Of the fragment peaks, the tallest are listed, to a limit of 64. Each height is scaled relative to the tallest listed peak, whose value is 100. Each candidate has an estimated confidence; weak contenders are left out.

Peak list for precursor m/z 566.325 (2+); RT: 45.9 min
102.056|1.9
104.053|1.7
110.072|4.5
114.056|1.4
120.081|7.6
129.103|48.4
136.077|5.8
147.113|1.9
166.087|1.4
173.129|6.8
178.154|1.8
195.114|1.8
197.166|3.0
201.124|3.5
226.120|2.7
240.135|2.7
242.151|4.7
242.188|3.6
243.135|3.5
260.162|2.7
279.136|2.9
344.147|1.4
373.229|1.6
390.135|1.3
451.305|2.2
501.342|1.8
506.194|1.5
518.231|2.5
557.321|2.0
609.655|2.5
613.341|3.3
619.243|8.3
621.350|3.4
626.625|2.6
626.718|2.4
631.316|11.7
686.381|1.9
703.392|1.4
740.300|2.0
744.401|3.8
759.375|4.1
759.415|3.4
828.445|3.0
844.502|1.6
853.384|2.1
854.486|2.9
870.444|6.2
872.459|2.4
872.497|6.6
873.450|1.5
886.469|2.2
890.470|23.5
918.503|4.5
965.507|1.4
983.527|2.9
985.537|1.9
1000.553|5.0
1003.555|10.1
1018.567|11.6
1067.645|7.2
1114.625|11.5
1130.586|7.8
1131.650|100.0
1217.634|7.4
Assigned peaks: 260.162 y2; 501.342 y4; 890.470 y7; 1003.555 y8; 242.188 b2; 373.229 b3; 631.316 b5; 759.415 b6; 872.497 b7; 1000.553 b8; 242.151 y2-H2O; 243.135 y2-NH3; 872.459 y7-H2O; 873.450 y7-NH3; 985.537 y8-H2O; 854.486 b7-H2O; 983.527 b8-NH3; 844.502 a7; 557.321 p-H2O 2+; 1131.650 p; 390.135 MEE internal; 518.231 MEEK internal; 102.056 immonium E; 104.053 immonium M
Assignment: KIMEEKIQI
Probability correct: 75%
Other possibilities: KLEMEKLQL (20%)
More than one peptide fits the precursor and some of the fragments.
Observed mass: 1130.635 Da

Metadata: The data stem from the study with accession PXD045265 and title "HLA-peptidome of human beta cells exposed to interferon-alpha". Origin (species): Homo sapiens. Sample preparation did not include digestion with a protease. Instrument for these spectra: Q Exactive HF.